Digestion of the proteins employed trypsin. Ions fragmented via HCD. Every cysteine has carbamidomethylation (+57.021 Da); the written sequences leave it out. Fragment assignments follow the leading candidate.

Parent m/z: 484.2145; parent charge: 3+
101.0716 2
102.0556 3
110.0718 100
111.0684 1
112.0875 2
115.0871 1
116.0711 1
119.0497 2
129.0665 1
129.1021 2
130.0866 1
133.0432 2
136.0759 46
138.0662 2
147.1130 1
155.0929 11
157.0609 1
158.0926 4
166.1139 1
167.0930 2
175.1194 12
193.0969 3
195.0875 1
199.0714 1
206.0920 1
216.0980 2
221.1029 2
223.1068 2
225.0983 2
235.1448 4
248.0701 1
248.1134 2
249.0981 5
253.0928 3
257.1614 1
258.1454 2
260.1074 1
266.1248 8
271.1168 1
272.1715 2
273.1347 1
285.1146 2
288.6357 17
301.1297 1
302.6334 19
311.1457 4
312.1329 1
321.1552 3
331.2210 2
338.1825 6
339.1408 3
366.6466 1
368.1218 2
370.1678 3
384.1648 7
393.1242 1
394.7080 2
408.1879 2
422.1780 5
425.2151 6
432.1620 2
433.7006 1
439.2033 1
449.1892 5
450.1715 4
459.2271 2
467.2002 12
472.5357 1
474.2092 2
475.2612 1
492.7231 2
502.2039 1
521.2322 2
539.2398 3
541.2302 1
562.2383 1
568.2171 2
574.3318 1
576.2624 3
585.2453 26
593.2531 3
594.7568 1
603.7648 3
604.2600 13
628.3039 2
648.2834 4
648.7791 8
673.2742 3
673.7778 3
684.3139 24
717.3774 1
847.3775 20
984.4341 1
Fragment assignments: 175.1194: y1, 338.1825: y2, 425.2151: y3, 585.2453: y4, 684.3139: y5, 847.3775: y6, 984.4341: y7, 492.7231: y7²⁺, 521.2322: y8²⁺, 266.1248: b2, 467.2002: b5, 604.2600: b6, 302.6334: b6²⁺, 384.1648: b7²⁺, 433.7006: b8²⁺, 158.0926: y1-NH3, 321.1552: y2-NH3, 408.1879: y3-NH3, 568.2171: y4-NH3, 648.2834: y11-H2O²⁺, 648.7791: y11-NH3²⁺, 248.1134: b2-H2O, 249.0981: b2-NH3, 449.1892: b5-H2O, 450.1715: b5-NH3, 225.0983: b5-H2O²⁺, 439.2033: a5, 576.2624: a6, 167.0930: GH-CO internal, 195.0875: GH internal, 248.0701: CS internal, 260.1074: VC internal, 273.1347: HY-CO internal, 301.1297: HY internal, 339.1408: GSGH internal, 101.0716: imm(Q), 110.0718: imm(H), 112.0875: imm(R-NH3), 133.0432: imm(C(cam)), 136.0759: imm(Y)
Putative IDs:
1. HQGSGHYVCSYR - 99%
Elemental formula: C61H87N21O19S | Explained intensity: 74% | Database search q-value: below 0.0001 | Observed mass: 1449.622 Da